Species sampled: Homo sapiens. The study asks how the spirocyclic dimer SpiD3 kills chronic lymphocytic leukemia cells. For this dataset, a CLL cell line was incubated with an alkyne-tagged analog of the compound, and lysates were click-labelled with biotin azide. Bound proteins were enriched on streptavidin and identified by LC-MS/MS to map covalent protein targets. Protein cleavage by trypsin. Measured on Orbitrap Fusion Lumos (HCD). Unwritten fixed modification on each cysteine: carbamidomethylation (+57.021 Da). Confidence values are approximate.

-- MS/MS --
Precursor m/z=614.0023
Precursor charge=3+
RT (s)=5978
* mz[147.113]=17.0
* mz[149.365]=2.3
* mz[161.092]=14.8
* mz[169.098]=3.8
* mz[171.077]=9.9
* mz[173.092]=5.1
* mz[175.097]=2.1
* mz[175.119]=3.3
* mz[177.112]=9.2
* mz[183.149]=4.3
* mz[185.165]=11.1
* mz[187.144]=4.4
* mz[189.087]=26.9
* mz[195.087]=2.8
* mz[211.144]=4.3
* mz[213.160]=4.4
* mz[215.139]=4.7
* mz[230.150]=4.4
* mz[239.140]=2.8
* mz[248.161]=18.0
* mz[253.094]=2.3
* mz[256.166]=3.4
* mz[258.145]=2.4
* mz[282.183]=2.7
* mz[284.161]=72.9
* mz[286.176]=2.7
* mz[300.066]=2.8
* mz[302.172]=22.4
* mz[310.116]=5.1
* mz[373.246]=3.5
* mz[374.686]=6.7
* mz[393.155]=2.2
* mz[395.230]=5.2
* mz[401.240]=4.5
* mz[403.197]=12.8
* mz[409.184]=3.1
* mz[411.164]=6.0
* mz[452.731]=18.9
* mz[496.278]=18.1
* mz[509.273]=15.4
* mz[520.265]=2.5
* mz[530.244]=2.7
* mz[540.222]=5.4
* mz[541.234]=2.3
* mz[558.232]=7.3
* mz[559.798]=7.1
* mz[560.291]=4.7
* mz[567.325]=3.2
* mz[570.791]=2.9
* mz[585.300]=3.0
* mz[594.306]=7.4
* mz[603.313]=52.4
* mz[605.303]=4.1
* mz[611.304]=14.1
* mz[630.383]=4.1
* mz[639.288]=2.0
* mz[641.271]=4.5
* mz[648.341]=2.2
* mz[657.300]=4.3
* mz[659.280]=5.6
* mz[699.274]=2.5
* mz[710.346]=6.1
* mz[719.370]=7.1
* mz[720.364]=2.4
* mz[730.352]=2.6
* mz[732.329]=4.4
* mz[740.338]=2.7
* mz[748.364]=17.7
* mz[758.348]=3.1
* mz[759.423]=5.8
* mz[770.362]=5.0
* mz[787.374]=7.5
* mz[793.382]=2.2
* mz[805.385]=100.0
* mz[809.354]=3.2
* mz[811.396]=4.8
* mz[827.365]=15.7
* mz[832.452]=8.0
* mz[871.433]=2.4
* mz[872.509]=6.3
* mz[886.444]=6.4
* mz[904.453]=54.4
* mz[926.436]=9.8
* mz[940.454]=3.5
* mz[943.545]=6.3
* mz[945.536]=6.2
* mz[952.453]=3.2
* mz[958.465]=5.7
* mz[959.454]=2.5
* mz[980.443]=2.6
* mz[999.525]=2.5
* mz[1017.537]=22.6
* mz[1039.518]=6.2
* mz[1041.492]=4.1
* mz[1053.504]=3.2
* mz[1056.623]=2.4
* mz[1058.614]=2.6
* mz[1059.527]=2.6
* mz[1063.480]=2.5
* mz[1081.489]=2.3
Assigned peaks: 175.119 y1 +R, 730.352 y7, 787.374 y8 +G, 886.444 y9 +V, 999.525 y10 +L, 215.139 b2 +TI, 187.144 a2
First choice: TILSAQVQLVGQSPGEGR, probability 0.65